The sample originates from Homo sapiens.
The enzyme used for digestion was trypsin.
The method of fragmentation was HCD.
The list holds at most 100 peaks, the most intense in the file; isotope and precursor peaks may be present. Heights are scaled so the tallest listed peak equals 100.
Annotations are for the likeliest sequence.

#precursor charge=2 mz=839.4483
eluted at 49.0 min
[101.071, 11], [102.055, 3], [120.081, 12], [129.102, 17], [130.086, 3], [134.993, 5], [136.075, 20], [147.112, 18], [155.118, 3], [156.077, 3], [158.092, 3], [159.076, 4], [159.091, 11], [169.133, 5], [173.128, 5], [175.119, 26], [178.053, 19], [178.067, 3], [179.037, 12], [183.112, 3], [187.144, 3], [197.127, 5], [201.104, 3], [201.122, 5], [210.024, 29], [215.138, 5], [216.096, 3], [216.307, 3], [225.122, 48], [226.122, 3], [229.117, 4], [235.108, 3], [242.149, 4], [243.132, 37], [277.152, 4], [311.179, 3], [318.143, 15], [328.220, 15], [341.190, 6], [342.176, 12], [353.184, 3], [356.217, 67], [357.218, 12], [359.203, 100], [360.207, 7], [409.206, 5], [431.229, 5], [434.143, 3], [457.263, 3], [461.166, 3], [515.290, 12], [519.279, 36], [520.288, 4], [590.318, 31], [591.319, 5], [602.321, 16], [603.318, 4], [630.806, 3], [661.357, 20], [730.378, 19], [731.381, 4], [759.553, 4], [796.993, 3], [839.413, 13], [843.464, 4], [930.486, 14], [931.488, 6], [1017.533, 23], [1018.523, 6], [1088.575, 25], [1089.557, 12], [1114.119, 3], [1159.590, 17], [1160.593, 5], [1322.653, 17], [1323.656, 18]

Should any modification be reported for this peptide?
Yes - acetylation on the N-terminus.

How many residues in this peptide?
Residue count: 16.

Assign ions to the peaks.
101.071 is Imm-Q; 102.055 is a(1); 136.075 is Imm-Y; 158.092 is y(1)-NH3; 159.076 is internal-AS; 169.133 is internal-VP-CO; 173.128 is internal-SL-CO; 175.119 is y(1); 183.112 is internal-SL-H2O; 197.127 is internal-VP; 201.122 is internal-SL; 215.138 is a(2); 216.096 is internal-QS; 225.122 is b(2)-H2O; 235.108 is internal-YA; 242.149 is internal-LQ; 243.132 is b(2); 277.152 is internal-IY; 328.220 is a(3); 341.190 is y(3)-H2O; 342.176 is y(3)-NH3; 356.217 is b(3); 357.218 is b(3)+i; 359.203 is y(3); 360.207 is y(3)+i; 515.290 is y(5); 519.279 is b(4); 590.318 is b(5); 591.319 is b(5)+i; 602.321 is y(6); 661.357 is b(6); 730.378 is y(7); 731.381 is y(7)+i; 843.464 is y(8); 930.486 is y(9); 931.488 is y(9)+i; 1017.533 is y(10); 1088.575 is y(11); 1159.590 is y(12); 1160.593 is y(12)+i; 1322.653 is y(13); 1323.656 is y(13)+i

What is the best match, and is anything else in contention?
(+42.01)-SLIYAASSLQSGVPSR
Confidence: 0.90

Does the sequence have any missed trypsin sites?
No, none.